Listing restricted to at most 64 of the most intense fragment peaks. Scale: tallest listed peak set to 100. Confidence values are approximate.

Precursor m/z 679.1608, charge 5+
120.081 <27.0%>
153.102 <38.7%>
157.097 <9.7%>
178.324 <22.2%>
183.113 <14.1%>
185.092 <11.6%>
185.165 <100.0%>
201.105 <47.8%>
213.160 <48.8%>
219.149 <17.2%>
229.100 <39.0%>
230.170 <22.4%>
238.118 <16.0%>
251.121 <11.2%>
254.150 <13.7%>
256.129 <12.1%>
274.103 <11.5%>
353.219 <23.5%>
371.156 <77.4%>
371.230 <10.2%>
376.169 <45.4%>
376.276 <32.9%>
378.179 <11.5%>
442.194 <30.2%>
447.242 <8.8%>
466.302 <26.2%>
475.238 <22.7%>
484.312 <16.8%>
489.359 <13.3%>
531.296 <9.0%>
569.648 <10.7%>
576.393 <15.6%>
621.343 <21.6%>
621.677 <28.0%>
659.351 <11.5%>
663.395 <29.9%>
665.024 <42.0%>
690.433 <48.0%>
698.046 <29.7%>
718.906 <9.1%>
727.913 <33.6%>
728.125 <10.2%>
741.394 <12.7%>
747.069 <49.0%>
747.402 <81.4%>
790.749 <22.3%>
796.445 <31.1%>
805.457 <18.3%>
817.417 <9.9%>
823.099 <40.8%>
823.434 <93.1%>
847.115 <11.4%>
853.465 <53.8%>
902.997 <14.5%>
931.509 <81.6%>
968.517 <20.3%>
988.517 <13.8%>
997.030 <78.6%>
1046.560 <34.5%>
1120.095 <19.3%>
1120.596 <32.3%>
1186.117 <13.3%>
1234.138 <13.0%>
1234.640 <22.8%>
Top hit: VIISAPSADAPMFVMGVNHEK(+229.16)YDNSLK(+229.16), probability 99%
Mass error: -1.3 ppm | Share of listed intensity explained: 87% | Cleavages seen: 20 of 26 | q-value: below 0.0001 | Protein match: Glyceraldehyde-3-phosphate dehydrogenase (GAPDH, P04406) | Order not fixed by the main ion series: I3-A5, P6-A10
Matched peaks: 376.276 is y1, 489.359 is y2, 576.393 is y3, 690.433 is y4, 805.457 is y5, 968.517 is y6, 663.395 is y7++, 727.913 is y8++, 796.445 is y9++, 531.296 is y9+++, 853.465 is y10++, 902.997 is y11++, 931.509 is y12++, 621.343 is y12+++, 997.030 is y13++, 665.024 is y13+++, 1046.560 is y14++, 698.046 is y14+++, 1120.095 is y15++, 747.069 is y15+++, 790.749 is y16+++, 1234.138 is y17++, 823.099 is y17+++, 659.351 is y26^5, 213.160 is b2, 484.312 is b5, 718.906 is y8-H2O++, 988.517 is y13-NH3++, 466.302 is b5-H2O, 185.165 is a2, 157.097 is int(GV), 185.092 is int(PS), 201.105 is int(PM-CO), 229.100 is int(PM), 238.118 is int(SAP-H2O), 256.129 is int(SAP), 274.103 is int(SAD), 371.156 is int(PSAD), 376.169 is int(PMF), 442.194 is int(PSADA), 475.238 is int(PMFV), 120.081 is imm(F), 230.170 is tag ion, 621.677 is y12+++ 13C, 747.402 is y15+++ 13C, 823.434 is y17+++ 13C, 1120.596 is y15++ 13C, 1234.640 is y17++ 13C

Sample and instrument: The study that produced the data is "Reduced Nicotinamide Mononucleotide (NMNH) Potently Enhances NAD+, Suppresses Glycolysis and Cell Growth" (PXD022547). This sample is of Homo sapiens origin. Conditions of this sample: material: cultured cells. Enzyme used for proteolysis: trypsin. The instrument was Orbitrap Fusion Lumos, and the fragmentation method was HCD.